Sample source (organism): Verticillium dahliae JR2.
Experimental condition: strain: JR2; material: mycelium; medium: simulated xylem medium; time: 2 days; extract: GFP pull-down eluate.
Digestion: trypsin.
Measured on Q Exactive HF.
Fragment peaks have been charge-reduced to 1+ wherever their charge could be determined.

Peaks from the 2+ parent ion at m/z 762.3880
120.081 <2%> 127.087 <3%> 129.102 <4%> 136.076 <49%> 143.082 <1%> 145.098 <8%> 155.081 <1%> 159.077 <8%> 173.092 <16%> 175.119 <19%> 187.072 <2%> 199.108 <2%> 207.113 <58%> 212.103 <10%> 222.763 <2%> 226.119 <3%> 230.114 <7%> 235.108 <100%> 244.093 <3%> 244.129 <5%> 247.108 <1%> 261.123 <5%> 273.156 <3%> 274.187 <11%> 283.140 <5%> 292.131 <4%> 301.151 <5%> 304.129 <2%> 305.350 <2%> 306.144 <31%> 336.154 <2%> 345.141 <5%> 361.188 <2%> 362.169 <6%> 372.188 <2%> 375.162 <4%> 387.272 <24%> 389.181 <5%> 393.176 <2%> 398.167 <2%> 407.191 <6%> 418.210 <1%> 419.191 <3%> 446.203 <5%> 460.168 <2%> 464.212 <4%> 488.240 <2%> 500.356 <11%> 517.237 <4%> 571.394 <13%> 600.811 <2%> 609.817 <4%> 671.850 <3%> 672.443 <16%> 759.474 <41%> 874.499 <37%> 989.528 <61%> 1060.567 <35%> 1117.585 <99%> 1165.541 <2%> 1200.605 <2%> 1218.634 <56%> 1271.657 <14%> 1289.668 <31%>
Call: YAATGADDSTAIIVR (0.99)
Formula: C65H106N18O24
Calculated mass: 1522.7627 Da
Precursor error: -0.8 ppm
Matched intensity: 93%
Bonds covered: 13 of 14
Precursor neutral mass: 1522.761 Da
Residues whose order the peaks leave open: Y1-A2
Peak identities: imm Y = 136.076, internal-AA = 143.082, internal-AT-28 = 145.098, internal-AT-18 = 155.081, internal-TG = 159.077, internal-AT = 173.092, y1 = 175.119, internal-AD = 187.072, a2 = 207.113, internal-ATG-18 = 212.103, internal-AAT-18 = 226.119, internal-ATG = 230.114, b2 = 235.108, internal-GAD = 244.093, internal-AAT = 244.129, y2 = 274.187, internal-AATG = 301.151, b3 = 306.144, internal-TGAD = 345.141, y3 = 387.272, b4-18 = 389.181, b4 = 407.191, b5-18 = 446.203, b5 = 464.212, y4 = 500.356, b6-18 = 517.237, y5 = 571.394, y12-18^2+ = 600.811, y12^2+ = 609.817, y14-18^2+ = 671.850, y6 = 672.443, y7 = 759.474, y8 = 874.499, y9 = 989.528, y10 = 1060.567, y11 = 1117.585, y12 = 1218.634, y13-18 = 1271.657, y13 = 1289.668